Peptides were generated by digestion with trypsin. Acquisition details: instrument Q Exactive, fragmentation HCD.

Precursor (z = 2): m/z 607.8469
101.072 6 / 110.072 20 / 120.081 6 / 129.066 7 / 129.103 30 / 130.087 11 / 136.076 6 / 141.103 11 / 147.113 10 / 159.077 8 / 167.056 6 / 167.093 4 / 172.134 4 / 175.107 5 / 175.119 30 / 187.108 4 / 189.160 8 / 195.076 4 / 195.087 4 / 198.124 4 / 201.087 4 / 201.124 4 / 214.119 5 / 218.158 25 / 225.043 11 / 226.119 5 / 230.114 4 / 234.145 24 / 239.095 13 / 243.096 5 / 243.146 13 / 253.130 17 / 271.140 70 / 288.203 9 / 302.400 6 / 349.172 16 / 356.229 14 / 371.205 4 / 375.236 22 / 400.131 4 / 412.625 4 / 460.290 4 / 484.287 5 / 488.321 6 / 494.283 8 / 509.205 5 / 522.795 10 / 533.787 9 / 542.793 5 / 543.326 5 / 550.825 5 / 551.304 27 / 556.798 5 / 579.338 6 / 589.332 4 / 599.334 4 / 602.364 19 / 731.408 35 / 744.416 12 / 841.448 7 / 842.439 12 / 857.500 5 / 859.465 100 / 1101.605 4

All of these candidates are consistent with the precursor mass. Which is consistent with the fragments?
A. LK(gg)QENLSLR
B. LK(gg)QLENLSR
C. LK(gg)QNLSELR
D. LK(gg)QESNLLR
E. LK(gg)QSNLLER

LK(gg)QENLSLR (A). Counting the matched b and y ions gives 11 for A, 8 for B, 8 for C, 9 for D and 7 for E.

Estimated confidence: near certain, 99%
Assigned peaks:
y7: 859.465
y6: 731.408
y1: 175.119
y8^2: 551.304
y3: 375.236
y5: 602.364
b2: 356.229
y7-NH3: 842.439
y2: 288.203
y7-H2O: 841.448
y4: 488.321
imm(Q): 101.072
b3: 484.287
y8-NH3^2: 542.793
y8: 1101.605
precursor-NH3^2: 599.334